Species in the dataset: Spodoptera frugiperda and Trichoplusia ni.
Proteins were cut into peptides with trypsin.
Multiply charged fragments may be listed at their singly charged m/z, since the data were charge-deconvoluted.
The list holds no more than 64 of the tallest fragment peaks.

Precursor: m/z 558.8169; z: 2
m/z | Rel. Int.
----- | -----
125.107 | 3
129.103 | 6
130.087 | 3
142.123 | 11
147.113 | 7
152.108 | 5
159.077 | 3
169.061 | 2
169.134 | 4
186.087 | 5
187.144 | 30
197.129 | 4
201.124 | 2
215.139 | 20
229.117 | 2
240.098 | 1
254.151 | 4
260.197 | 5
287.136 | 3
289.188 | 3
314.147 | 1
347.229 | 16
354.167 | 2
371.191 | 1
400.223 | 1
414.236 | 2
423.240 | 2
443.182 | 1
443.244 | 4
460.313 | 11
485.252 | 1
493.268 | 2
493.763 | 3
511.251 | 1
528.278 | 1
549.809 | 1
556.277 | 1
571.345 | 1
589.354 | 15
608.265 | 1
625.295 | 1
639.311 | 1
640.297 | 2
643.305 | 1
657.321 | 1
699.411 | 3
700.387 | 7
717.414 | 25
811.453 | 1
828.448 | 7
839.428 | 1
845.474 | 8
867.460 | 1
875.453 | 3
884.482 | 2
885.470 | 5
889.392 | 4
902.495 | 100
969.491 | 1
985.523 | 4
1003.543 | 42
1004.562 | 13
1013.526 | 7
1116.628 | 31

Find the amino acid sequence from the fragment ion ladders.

The precursor appears at m/z 558.8169 with charge 2+; its neutral mass is 1115.619 Da.

y ladder (C-terminus first), start = water + proton (19.018):
y1 147.113: +128.095 = K
y2 260.197: +113.084 = L/I
y3 347.229: +87.032 = S
y4 460.313: +113.084 = L/I
y5 589.354: +129.041 = E
y6 717.414: +128.060 = Q
y7 845.474: +128.060 = Q
y8 902.495: +57.021 = G
y9 1003.543: +101.048 = T
Remaining mass between the last y ion and MH+: 113.08 = L/I

With a proton (1.007) as the starting point, the b ladder from the N-terminus reads:
b2 215.139: +214.132 = a gap that could be L/I + T
b4 400.223: +185.084 = a gap that could be A + N, or G + Q
b5 528.278: +128.055 = Q
b6 657.321: +129.043 = E

Spectrum assigned to LTGQQELSLK (calc. 1115.619 Da). Note that the steps do not separate L from I.

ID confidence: almost certain
Ion assignments:
  147.11 y1
  260.20 y2
  347.23 y3
  460.31 y4
  589.35 y5
  717.41 y6
  845.47 y7
  423.24 y7 2+
  902.50 y8
  1003.54 y9
  215.14 b2
  400.22 b4
  528.28 b5
  657.32 b6
  129.10 y1-H2O
  130.09 y1-NH3
  571.35 y5-H2O
  700.39 y6-NH3
  828.45 y7-NH3
  414.24 y7-H2O 2+
  884.48 y8-H2O
  885.47 y8-NH3
  493.27 y9-H2O 2+
  493.76 y9-NH3 2+
  197.13 b2-H2O
  254.15 b3-H2O
  511.25 b5-NH3
  639.31 b6-H2O
  640.30 b6-NH3
  839.43 b8-H2O
  187.14 a2
  549.81 precursor-H2O 2+
  1116.63 precursor
  159.08 internal-TG
  186.09 internal-GQ
  201.12 internal-LS
  287.14 internal-TGQ
  314.15 internal-GQQ
  371.19 internal-QEL